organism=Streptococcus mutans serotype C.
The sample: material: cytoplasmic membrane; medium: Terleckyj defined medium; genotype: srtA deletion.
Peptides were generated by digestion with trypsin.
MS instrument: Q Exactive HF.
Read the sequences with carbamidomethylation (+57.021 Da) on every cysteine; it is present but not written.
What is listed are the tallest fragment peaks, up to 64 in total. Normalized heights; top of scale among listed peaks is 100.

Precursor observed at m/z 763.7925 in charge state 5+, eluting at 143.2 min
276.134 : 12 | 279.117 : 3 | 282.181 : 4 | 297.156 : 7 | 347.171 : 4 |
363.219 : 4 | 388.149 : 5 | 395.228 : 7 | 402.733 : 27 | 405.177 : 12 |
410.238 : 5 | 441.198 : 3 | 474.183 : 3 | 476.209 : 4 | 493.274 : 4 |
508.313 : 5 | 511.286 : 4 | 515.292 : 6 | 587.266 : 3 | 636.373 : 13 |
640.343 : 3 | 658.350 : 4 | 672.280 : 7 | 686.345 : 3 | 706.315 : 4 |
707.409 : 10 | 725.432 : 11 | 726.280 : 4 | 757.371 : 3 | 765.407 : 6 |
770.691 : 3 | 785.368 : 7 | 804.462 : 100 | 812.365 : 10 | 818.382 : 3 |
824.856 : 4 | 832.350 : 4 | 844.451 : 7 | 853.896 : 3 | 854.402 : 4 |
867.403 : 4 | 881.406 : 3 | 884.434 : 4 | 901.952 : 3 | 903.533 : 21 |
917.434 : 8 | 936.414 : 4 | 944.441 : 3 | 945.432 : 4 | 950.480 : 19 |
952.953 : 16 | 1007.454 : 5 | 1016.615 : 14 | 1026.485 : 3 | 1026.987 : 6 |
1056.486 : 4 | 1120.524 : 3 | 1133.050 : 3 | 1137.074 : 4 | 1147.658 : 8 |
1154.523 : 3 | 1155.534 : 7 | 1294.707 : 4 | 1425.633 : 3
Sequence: VLPTPMMNIINGGSHSDAPIAFQEFM[+15.9949]IVPAGAPTFK - 60%
Annotation:
- y3 +TFK, 395.228
- y12, 1294.707
- b5, 508.313
- b8 +MMN, 884.434
- b8-NH3, 867.403